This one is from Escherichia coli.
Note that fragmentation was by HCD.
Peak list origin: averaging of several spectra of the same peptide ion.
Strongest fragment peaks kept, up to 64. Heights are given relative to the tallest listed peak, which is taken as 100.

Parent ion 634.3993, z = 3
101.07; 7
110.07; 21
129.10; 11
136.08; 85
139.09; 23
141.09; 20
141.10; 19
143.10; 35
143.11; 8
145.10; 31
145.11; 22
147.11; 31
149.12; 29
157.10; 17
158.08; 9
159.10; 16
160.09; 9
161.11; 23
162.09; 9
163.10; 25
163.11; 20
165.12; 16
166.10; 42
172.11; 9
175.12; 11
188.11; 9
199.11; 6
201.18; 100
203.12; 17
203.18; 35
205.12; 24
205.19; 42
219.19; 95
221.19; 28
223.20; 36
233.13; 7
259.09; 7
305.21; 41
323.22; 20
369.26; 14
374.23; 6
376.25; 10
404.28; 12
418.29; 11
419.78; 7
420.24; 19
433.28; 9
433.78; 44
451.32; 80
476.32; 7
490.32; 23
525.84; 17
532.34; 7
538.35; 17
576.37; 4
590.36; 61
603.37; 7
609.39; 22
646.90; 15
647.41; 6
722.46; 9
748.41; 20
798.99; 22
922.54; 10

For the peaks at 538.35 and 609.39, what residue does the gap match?
The gap amounts to 71.04; the matching residue is alanine (A) at residue mass 71.04.

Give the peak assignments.
305.21 intact tag; 369.26 b1++; 433.78 b2++; 451.32 y1; 490.32 b3++; 525.84 b4++; 538.35 y2; 590.36 b5++; 609.39 y3; 646.90 b6++; 647.41 b6++ isotope; 722.46 y4; 922.54 y6

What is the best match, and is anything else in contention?
[iTRAQ8plex]-K[iTRAQ8plex]EIAEIASK[iTRAQ8plex]
Conf.: 99%